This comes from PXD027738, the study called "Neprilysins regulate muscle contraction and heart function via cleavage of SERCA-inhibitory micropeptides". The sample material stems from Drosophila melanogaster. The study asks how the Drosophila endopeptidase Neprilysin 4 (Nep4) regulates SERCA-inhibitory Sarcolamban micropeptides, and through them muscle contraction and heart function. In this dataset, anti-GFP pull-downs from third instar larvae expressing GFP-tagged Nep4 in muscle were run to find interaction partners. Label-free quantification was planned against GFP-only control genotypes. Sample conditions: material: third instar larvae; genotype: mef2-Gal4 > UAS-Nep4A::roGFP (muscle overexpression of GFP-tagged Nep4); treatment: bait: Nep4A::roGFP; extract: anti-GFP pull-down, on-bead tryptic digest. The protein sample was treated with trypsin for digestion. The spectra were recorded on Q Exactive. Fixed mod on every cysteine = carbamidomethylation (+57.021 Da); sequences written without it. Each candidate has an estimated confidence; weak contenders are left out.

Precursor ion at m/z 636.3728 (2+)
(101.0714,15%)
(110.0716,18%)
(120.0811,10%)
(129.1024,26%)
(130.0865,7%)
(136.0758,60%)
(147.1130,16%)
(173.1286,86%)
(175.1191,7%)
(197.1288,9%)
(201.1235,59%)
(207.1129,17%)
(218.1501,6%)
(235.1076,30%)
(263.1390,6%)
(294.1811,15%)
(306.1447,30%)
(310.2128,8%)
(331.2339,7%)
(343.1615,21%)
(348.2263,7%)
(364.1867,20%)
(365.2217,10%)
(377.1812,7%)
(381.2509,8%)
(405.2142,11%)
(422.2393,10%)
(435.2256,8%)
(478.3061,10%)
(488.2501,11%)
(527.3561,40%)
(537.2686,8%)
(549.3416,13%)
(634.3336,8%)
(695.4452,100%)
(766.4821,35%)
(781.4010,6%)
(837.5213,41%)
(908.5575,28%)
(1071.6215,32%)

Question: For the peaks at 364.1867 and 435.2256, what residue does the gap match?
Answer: With a residue mass of 71.0371, alanine (A) matches the gap of 71.0389.

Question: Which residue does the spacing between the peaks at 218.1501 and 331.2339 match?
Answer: For a gap of 113.0838, the match is leucine or isoleucine (L/I), with residue mass 113.0841.

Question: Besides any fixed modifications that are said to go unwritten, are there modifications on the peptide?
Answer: No, none.

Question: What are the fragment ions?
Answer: 147.1130 [y1], 218.1501 [y2], 331.2339 [y3], 527.3561 [y5], 695.4452 [y7], 348.2263 [y7(2+)], 766.4821 [y8], 837.5213 [y9], 908.5575 [y10], 1071.6215 [y11], 201.1235 [b2], 364.1867 [b3], 435.2256 [b4], 129.1024 [y1-H2O], 130.0865 [y1-NH3], 488.2501 [b5-H2O], 173.1286 [a2], 197.1288 [int. PV], 207.1129 [int. YA-CO], 235.1076 [int. YA], 263.1390 [int. VY], 306.1447 [int. YAA], 310.2128 [int. PVL], 365.2217 [int. PAPV], 377.1812 [int. YAAA], 381.2509 [int. APVL], 405.2142 [int. VYAA], 478.3061 [int. PAPVL], 549.3416 [int. PAPVLA], 136.0758 [immonium Y]

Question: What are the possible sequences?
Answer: TVYAAAPAPVLAK (confident)

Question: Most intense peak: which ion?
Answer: m/z 695.4452: y7, the last 7 residues (PAPVLAK), charge 1+.

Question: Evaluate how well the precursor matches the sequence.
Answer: With a calculated m/z of 636.3715, the error comes to +2.0 ppm.

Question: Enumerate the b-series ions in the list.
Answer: b2, b3 and b4.

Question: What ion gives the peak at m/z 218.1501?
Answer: The ion y2 accounts for m/z 218.1501: the last 2 residues (AK), charge 1+.